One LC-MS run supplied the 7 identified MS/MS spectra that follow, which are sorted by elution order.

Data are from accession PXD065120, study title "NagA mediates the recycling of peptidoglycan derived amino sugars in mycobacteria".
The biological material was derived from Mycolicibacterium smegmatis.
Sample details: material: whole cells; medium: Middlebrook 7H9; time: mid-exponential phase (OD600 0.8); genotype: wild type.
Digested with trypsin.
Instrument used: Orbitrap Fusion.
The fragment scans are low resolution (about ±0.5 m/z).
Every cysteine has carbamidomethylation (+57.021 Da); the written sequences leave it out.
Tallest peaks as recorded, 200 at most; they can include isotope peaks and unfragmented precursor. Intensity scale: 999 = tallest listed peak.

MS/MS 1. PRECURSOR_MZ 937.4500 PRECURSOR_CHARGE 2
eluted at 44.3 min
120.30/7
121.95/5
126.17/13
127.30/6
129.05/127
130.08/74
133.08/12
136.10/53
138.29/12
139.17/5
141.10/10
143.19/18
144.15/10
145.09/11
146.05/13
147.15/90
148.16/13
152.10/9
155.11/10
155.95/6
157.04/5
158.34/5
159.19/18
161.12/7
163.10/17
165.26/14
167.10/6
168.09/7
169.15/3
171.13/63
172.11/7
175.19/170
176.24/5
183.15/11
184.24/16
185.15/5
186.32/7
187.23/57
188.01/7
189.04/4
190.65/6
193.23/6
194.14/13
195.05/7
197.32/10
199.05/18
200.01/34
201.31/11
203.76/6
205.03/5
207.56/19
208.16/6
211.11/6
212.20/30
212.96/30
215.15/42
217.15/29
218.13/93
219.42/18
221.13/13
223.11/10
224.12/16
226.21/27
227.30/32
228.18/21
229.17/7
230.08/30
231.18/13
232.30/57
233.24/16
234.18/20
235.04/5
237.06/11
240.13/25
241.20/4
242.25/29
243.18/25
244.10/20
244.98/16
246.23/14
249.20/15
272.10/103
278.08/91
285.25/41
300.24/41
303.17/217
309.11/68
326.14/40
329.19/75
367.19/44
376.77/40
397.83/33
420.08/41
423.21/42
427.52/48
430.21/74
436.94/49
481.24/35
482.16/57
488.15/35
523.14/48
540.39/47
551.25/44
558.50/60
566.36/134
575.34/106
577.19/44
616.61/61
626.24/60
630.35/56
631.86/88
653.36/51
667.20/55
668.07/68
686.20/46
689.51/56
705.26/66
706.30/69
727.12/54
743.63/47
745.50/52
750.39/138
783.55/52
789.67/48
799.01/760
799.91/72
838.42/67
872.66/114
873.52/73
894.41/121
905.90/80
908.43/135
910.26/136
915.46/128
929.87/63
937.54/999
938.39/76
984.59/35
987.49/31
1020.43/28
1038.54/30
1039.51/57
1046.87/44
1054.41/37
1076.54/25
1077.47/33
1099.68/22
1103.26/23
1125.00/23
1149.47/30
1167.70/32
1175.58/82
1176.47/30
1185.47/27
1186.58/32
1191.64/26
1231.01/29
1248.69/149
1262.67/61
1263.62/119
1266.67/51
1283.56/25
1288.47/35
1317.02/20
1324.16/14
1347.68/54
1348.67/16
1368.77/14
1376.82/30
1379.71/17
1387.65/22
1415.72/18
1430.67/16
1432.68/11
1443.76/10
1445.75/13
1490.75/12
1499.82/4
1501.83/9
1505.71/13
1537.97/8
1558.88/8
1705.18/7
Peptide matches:
#1 YNPPNGGPADSDATSVIAK 99%
Assignments: {"799.01": "y17 2+", "750.39": "y16 2+", "129.05": "y1-H2O", "218.13": "y2", "278.08": "b2", "147.15": "y1", "430.21": "y4", "626.24": "b6-NH3", "689.51": "y7", "1288.47": "y14", "1077.47": "y11", "1185.47": "b12"}

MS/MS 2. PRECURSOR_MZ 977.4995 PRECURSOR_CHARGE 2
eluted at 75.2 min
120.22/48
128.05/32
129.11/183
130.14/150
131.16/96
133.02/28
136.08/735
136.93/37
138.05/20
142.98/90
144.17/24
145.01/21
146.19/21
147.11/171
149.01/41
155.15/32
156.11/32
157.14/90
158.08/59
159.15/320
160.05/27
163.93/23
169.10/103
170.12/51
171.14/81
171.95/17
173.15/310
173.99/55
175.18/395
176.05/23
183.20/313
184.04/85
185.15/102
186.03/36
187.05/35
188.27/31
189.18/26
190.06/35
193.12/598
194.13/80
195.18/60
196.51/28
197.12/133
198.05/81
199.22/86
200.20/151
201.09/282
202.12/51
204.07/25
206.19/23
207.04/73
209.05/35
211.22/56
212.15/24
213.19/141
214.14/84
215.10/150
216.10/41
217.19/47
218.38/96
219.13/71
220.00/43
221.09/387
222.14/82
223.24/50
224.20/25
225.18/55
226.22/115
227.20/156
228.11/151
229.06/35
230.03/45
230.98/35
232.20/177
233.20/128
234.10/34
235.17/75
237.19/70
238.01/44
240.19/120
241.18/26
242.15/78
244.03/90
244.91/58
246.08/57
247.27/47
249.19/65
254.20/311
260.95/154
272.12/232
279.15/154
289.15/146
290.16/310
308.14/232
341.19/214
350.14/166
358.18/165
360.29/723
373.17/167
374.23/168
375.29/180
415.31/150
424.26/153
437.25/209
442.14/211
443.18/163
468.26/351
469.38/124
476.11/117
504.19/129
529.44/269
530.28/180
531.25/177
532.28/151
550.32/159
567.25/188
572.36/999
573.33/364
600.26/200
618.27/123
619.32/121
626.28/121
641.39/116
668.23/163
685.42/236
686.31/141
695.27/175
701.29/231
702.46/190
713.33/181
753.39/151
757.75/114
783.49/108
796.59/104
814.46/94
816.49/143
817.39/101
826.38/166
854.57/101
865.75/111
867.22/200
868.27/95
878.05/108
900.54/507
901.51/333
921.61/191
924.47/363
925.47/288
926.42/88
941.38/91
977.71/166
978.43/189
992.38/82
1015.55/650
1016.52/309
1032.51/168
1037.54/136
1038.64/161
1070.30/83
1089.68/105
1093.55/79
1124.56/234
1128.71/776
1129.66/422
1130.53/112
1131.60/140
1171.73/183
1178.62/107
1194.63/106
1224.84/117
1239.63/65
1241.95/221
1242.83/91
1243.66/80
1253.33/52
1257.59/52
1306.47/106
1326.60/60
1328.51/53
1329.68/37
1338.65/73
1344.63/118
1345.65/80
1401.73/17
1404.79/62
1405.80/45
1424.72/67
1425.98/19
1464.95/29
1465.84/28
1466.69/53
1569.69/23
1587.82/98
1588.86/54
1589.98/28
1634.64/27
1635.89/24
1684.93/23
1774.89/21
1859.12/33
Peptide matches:
#1 ISAYDYILDSQIPDKGR 99%
Assignments: {"572.36": "y5", "1128.71": "y10", "136.08": "Y immonium", "360.29": "y3", "1015.55": "y9", "900.54": "y8", "1129.66": "y10 isotope", "175.18": "y1", "573.33": "y5 isotope", "901.51": "y8 isotope", "183.20": "b2-H2O", "254.20": "b3-H2O", "173.15": "a2", "1016.52": "y9 isotope", "201.09": "b2", "685.42": "y6", "272.12": "b3", "713.33": "b6", "232.20": "y2", "695.27": "b6-H2O", "826.38": "b7", "550.32": "b5", "157.14": "y1-H2O", "1404.79": "y12", "1405.80": "y12 isotope"}

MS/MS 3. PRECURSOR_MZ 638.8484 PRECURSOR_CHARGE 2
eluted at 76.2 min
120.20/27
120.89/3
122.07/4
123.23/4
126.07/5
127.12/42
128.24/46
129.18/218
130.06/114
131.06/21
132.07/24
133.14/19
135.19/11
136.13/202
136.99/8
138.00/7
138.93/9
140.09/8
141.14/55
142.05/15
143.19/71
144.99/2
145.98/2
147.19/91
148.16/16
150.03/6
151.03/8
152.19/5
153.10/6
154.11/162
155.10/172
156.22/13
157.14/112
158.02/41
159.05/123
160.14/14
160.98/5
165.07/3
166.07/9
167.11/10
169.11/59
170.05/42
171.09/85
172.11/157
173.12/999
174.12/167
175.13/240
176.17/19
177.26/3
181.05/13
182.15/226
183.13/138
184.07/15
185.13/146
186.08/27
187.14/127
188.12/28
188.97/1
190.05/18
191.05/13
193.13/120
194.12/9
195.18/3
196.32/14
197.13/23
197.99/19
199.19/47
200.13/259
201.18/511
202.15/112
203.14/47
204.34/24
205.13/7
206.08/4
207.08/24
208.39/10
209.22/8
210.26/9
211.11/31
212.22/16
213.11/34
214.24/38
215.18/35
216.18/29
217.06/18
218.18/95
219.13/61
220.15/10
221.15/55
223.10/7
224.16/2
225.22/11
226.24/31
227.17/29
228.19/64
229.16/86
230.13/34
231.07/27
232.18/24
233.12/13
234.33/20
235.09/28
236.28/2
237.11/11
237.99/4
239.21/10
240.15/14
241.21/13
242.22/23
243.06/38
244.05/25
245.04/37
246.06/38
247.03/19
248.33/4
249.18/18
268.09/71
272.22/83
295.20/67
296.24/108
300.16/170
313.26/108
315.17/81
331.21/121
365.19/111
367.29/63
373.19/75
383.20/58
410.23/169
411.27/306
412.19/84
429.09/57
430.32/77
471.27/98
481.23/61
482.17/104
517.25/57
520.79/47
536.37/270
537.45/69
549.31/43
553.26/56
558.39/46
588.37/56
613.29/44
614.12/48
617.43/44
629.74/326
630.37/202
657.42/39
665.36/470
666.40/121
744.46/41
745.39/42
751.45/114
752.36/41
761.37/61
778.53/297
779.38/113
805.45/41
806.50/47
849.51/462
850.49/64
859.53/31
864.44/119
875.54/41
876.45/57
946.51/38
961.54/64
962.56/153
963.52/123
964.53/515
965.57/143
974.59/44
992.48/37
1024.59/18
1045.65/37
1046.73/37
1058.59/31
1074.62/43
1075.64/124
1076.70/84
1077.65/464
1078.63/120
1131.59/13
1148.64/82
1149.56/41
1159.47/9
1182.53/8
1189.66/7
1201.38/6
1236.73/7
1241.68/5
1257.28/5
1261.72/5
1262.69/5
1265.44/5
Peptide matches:
#1 QALDAIEYVVR 99%
Assignments: {"964.53": "y8", "665.36": "y5", "1077.65": "y9", "849.51": "y7", "629.74": "parent-H2O 2+", "411.27": "b4-NH3", "778.53": "y6", "536.37": "y4", "200.13": "b2", "175.13": "y1", "182.15": "b2-H2O", "136.13": "Y immonium", "410.23": "b4-H2O", "172.11": "a2", "965.57": "y8 isotope", "666.40": "y5 isotope", "1078.63": "y9 isotope", "779.38": "y6 isotope", "157.14": "y1-H2O", "296.24": "b3-NH3", "313.26": "b3", "482.17": "b5-NH3", "471.27": "a5", "412.19": "b4-NH3 isotope", "1148.64": "y10", "373.19": "y3", "537.45": "y4 isotope", "295.20": "b3-H2O", "850.49": "y7 isotope", "481.23": "b5-H2O", "876.45": "a8", "1074.62": "a10", "1149.56": "y10 isotope", "946.51": "y8-H2O"}

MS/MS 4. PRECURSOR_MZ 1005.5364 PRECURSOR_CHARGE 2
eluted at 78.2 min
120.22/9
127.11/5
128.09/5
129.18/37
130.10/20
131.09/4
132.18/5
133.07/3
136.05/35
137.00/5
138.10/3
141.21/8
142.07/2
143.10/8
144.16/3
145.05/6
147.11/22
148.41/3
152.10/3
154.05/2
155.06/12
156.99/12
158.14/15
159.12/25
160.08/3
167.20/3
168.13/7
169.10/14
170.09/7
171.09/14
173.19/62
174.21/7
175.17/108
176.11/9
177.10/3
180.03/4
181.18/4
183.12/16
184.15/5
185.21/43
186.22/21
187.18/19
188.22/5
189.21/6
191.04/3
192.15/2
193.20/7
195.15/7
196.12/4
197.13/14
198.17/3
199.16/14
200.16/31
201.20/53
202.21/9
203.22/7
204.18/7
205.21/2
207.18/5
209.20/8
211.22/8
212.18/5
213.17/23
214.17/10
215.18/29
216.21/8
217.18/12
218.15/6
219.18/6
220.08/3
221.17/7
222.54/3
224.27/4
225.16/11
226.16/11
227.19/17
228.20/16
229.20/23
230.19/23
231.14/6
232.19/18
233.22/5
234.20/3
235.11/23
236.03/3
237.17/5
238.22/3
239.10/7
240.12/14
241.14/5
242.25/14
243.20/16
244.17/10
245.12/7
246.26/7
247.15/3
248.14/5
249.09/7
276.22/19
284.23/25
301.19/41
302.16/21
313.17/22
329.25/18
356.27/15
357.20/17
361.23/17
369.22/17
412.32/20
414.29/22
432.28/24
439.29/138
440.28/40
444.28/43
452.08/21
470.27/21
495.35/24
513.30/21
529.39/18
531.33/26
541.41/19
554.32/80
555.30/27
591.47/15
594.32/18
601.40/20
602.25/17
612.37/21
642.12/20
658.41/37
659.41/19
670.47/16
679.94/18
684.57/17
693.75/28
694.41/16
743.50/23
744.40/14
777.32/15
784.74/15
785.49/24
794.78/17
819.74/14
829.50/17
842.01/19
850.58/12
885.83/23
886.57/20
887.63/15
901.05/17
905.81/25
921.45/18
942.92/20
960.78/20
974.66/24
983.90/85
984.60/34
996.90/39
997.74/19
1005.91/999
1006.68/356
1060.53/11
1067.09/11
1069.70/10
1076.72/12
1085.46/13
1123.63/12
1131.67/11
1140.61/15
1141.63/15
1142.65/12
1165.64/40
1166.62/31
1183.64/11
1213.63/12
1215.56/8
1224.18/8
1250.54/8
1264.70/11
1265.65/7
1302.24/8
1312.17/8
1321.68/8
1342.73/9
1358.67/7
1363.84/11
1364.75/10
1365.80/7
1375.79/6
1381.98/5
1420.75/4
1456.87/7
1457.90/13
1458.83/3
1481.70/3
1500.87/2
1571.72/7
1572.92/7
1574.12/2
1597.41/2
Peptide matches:
#1 TVTAGTVVVPFRIDDYTR 99%
Assignments: {"439.29": "y3", "175.17": "y1", "554.32": "y4", "173.19": "a2", "201.20": "b2", "1165.64": "y9-NH3", "440.28": "y3 isotope", "136.05": "Y immonium", "1166.62": "y9-NH3 isotope", "555.30": "y4 isotope", "531.33": "b6", "284.23": "b3-H2O", "612.37": "b7-H2O", "513.30": "b6-H2O", "412.32": "b5-H2O", "276.22": "y2", "921.45": "y7-NH3", "183.12": "b2-H2O", "158.14": "y1-NH3", "1085.46": "y8", "1264.70": "y10-NH3", "1363.84": "y11-NH3", "1364.75": "y11-NH3 isotope", "120.22": "F immonium", "1265.65": "y10-NH3 isotope", "1456.87": "b14"}

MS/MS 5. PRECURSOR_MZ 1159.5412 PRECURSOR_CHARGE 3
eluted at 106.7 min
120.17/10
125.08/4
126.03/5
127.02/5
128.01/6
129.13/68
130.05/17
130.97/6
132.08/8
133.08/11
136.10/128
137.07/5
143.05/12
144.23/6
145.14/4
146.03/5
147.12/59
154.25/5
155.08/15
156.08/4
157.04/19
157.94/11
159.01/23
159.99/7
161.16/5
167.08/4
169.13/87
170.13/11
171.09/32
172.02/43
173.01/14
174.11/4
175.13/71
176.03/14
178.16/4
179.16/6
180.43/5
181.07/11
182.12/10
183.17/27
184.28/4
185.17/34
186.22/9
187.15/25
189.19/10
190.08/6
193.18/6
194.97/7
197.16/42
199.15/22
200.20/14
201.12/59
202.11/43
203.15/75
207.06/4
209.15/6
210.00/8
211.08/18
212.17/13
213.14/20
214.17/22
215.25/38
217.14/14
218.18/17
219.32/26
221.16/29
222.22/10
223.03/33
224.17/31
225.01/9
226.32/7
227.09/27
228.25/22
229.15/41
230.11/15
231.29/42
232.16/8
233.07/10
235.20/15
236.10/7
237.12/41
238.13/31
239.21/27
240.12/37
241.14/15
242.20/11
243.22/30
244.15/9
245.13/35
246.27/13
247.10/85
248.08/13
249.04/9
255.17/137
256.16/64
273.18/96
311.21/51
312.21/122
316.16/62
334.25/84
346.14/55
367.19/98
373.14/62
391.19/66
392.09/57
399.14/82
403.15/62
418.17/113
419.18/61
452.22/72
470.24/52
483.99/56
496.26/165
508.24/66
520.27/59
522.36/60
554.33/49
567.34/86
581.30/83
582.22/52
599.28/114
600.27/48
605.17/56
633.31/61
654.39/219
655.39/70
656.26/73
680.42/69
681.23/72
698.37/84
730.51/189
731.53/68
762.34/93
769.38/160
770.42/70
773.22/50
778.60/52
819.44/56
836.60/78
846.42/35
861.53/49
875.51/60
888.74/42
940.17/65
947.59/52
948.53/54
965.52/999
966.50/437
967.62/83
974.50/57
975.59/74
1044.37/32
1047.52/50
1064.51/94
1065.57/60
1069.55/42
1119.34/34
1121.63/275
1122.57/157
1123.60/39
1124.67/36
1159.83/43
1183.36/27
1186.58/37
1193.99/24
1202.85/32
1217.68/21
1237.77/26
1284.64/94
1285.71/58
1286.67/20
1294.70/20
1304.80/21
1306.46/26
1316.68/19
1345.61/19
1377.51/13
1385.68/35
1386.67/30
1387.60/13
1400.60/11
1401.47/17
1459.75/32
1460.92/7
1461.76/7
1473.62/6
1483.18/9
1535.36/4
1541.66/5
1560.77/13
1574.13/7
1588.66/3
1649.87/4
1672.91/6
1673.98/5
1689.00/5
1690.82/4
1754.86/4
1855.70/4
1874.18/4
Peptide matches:
#1 NGTYYVLEKFEDIVMDSSTYGVPVDSAEGYK 99%
Assignments: {"965.52": "y9", "966.50": "y9 isotope", "1121.63": "y11", "654.39": "y6", "730.51": "b12 2+", "496.26": "y4", "769.38": "y7", "1122.57": "y11 isotope", "255.17": "b3-H2O", "136.10": "Y immonium", "599.28": "b5", "418.17": "b4-H2O", "367.19": "y3", "273.18": "b3", "1064.51": "y10", "1284.64": "y12", "567.34": "y5", "698.37": "b6", "581.30": "b5-H2O", "655.39": "y6 isotope", "770.42": "y7 isotope", "680.42": "b6-H2O", "129.13": "y1-H2O", "1065.57": "y10 isotope", "147.12": "y1", "1285.71": "y12 isotope", "1047.52": "y10-NH3", "600.27": "b5 isotope", "172.02": "b2", "1385.68": "y13", "245.13": "a3", "1459.75": "b12", "1386.67": "y13 isotope", "1460.92": "b12 isotope"}

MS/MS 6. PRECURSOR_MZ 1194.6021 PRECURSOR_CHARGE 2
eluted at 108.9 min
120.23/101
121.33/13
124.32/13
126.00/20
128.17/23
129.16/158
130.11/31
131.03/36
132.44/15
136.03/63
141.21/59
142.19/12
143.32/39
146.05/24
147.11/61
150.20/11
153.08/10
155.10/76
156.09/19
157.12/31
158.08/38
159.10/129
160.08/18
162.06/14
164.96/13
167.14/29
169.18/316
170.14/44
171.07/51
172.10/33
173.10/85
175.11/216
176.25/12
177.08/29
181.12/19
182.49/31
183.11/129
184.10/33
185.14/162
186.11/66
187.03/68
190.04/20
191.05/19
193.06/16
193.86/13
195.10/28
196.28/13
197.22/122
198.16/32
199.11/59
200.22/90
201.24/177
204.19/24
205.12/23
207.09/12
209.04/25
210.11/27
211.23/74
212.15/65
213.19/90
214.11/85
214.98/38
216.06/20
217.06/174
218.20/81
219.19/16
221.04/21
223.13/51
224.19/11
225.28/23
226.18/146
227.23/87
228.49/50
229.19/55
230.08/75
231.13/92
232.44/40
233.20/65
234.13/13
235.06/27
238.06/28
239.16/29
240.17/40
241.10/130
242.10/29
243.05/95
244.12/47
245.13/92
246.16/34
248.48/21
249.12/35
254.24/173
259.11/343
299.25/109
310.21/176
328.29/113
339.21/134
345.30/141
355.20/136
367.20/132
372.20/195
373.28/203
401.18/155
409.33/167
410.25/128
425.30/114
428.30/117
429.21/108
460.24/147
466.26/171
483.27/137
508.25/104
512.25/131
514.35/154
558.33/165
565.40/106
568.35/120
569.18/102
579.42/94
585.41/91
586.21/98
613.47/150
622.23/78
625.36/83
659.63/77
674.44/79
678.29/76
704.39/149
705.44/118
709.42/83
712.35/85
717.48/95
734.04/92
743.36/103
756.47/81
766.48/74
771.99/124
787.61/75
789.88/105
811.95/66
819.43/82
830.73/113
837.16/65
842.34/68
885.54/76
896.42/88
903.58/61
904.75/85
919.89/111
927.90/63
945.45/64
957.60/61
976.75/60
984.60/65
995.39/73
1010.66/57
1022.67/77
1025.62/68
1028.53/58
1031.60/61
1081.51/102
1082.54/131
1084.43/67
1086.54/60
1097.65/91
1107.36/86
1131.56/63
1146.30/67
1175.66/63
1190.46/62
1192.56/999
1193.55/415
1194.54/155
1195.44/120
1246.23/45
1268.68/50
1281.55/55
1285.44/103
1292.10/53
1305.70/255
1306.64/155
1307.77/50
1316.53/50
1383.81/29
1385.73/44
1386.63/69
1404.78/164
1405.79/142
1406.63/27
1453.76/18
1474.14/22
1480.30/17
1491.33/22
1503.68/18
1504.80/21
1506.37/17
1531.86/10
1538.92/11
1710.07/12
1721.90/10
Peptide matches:
#1 EEIFGPVLVVIPFEDEDDAVR 99%
Assignments: {"1192.56": "y10", "1193.55": "y10 isotope", "259.11": "b2", "1305.70": "y11", "175.11": "y1", "372.20": "b3", "558.33": "b5-H2O or y5-NH3", "1404.78": "y12", "1306.64": "y11 isotope", "704.39": "y6", "460.24": "y4", "1405.79": "y12 isotope", "345.30": "y3", "241.10": "b2-H2O", "120.23": "F immonium", "231.13": "a2", "819.43": "y7", "885.54": "b8", "1386.63": "y12-H2O", "984.60": "b9", "158.08": "y1-NH3", "157.12": "y1-H2O"}

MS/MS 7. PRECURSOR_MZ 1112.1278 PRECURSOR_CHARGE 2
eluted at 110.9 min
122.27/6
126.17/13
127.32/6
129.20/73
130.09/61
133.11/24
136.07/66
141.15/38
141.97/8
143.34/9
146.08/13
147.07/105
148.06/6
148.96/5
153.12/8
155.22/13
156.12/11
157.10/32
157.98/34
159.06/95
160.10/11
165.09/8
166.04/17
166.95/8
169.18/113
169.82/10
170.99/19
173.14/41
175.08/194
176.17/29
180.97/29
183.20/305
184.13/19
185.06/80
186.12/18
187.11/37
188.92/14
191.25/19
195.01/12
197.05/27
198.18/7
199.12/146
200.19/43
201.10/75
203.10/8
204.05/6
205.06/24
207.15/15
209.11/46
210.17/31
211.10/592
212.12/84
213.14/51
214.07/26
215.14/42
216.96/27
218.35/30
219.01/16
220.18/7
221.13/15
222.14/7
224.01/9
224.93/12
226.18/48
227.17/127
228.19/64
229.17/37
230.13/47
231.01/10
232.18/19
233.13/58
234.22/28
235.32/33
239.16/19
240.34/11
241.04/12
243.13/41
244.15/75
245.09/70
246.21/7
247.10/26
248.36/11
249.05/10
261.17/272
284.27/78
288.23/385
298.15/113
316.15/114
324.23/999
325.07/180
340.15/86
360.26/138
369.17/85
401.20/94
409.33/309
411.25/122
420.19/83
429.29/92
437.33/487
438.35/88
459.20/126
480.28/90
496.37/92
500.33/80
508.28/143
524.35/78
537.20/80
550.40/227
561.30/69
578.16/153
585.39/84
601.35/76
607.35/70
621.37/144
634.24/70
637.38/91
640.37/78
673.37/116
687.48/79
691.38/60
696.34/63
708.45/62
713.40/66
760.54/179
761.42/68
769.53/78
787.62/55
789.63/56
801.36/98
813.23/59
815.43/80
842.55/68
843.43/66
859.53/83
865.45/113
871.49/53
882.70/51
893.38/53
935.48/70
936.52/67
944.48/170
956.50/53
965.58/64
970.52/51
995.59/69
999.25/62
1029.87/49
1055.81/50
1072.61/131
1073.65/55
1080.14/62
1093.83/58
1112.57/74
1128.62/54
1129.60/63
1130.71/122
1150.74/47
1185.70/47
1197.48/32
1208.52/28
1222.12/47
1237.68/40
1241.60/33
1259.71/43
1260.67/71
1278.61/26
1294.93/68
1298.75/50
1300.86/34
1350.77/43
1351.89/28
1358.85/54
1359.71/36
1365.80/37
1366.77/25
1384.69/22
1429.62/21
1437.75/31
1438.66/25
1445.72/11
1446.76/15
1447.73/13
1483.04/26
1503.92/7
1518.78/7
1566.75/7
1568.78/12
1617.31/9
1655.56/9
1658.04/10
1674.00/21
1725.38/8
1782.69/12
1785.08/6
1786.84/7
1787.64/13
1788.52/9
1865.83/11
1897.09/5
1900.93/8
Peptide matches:
#1 PLLIIAEDVEGEALSTLVVNK 90%
Assignments: {"324.23": "b3", "211.10": "b2", "437.33": "b4", "409.33": "a4", "183.20": "a2", "261.17": "y2", "550.40": "b5", "760.54": "y7", "944.48": "y9", "621.37": "b6", "360.26": "y3", "459.20": "y4", "1130.71": "y11", "673.37": "y6", "865.45": "b8", "147.07": "y1", "438.35": "b4 isotope", "537.20": "y10 2+", "244.15": "y2-NH3", "129.20": "y1-H2O", "761.42": "y7 isotope", "1358.85": "y13", "1150.74": "b11", "1350.77": "b13", "1259.71": "y12", "243.13": "y2-H2O", "1359.71": "y13 isotope", "1241.60": "y12-H2O", "1351.89": "b13 isotope", "1674.00": "y16"}